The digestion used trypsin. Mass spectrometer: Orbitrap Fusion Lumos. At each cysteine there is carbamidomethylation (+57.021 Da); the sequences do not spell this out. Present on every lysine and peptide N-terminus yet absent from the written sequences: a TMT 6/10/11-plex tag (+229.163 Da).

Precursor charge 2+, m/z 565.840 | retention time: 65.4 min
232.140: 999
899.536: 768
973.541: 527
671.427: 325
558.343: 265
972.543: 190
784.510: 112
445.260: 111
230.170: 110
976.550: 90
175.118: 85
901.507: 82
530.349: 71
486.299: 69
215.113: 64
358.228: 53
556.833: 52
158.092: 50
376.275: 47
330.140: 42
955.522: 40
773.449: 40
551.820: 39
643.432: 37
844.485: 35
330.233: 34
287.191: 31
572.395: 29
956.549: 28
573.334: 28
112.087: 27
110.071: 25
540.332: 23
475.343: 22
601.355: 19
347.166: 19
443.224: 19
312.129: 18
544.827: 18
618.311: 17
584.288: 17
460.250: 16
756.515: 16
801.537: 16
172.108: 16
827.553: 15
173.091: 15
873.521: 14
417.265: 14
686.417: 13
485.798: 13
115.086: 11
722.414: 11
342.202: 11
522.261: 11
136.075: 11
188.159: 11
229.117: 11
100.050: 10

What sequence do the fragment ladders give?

The precursor, m/z 565.840 with charge state 2+, has neutral mass 1129.665 Da.

y ladder, read from the C-terminal end, beginning with water plus a proton (19.018):
y1 175.118: +156.100 = R
y2 232.140: +57.022 = G
y3 347.166: +115.026 = D
y4 460.250: +113.084 = L/I
y5 573.334: +113.084 = L/I
y6 686.417: +113.083 = L/I
y7 773.449: +87.032 = S
y8 844.485: +71.036 = A
What remains between the final y ion and the whole peptide (MH+)? 286.19 = G with the terminal +229.16

b ions, from the N-terminus, starting at a proton (1.007):
b1 287.191: +286.184 = G with the terminal +229.16
b2 358.228: +71.037 = A
b3 445.260: +87.032 = S
b4 558.343: +113.083 = L/I
b5 671.427: +113.084 = L/I
b6 784.510: +113.083 = L/I
b7 899.536: +115.026 = D
Delta (MH+ - H2O - last b): 213.13 = maybe G + R, or N + V; order not shown

Match = GASILLDGR, mass (calc.) = 1129.666 Da. Note that the steps do not separate L from I.

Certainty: very high, 99%
Peak labels: 175.12 (y1+), 232.14 (y2+), 347.17 (y3+), 460.25 (y4+), 573.33 (y5+), 686.42 (y6+), 773.45 (y7+), 844.49 (y8+), 287.19 (b1+), 358.23 (b2+), 445.26 (b3+), 558.34 (b4+), 671.43 (b5+), 784.51 (b6+), 899.54 (b7+), 158.09 (y1-NH3+), 215.11 (y2-NH3+), 330.14 (y3-NH3+), 443.22 (y4-NH3+), 540.33 (b4-H2O+), 330.23 (a2+), 417.27 (a3+), 530.35 (a4+), 643.43 (a5+), 756.52 (a6+), 556.83 (prec-H2O++), 229.12 (int(LD)), 342.20 (int(LLD)), 112.09 (imm(R-NH3)), 230.17 (cleaved tag)